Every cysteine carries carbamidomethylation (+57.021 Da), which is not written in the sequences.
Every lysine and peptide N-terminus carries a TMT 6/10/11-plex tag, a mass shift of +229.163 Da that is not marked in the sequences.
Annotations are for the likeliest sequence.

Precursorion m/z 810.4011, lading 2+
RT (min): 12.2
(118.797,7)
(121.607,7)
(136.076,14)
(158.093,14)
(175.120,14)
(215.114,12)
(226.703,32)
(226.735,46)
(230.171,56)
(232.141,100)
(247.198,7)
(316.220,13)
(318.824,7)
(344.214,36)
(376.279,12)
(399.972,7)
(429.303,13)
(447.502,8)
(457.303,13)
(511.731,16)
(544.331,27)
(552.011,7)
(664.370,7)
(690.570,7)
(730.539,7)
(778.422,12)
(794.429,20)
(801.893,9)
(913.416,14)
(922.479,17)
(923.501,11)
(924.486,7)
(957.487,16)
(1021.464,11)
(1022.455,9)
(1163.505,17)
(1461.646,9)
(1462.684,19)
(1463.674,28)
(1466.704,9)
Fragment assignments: 175.120: y1, 232.141: y2, 913.416: y9, 1163.505: y11, 344.214: b1, 457.303: b2, 544.331: b3, 794.429: b5, 957.487: b6, 158.093: y1-NH3, 215.114: y2-NH3, 316.220: a1, 429.303: a2, 801.893: prec-NH3++, 136.076: Imm-Y, 230.171: whole tag
Top hit: NLSYSYSTGADGR - confident, 99%
Modified residues: only the fixed ones | Chemical formula: C66[13C]4H107N18[15N]O25 | Precursor error: +5.3 ppm | Intensity explained: 56% | Cleavages seen: 8 of 12 | Precursor neutral mass: 1618.788 Da | Order not shown by the fragments: S7-D11

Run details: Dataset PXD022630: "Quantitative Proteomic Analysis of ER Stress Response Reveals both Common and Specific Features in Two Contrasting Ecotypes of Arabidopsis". Sample species: Arabidopsis thaliana. Conditions of this sample: material: whole seedlings. Digestion of the proteins employed trypsin. How were the spectra acquired? On Q Exactive, using HCD.